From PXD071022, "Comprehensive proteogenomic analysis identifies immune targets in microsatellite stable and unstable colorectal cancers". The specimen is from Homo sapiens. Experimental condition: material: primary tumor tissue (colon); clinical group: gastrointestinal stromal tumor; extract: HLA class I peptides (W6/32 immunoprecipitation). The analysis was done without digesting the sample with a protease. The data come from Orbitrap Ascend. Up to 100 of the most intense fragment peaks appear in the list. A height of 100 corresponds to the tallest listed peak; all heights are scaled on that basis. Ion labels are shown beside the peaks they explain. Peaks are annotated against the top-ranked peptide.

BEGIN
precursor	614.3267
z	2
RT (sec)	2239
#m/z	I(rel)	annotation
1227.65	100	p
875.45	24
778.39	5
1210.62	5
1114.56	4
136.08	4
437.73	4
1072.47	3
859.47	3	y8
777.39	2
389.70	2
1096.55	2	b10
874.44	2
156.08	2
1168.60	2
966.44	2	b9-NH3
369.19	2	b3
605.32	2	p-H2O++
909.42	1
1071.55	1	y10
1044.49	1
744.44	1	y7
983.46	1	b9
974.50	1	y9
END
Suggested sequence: RPDDRSQGAII
Posterior probability: 90%
Other possibilities: -
Modified residues: none
Share of listed intensity explained: 65%
Cleavages seen: 6 of 10
Protein match: Eukaryotic translation initiation factor 4 gamma 1 (EIF4G1, Q04637)
Location: 231-241
Neutral mass: 1226.639 Da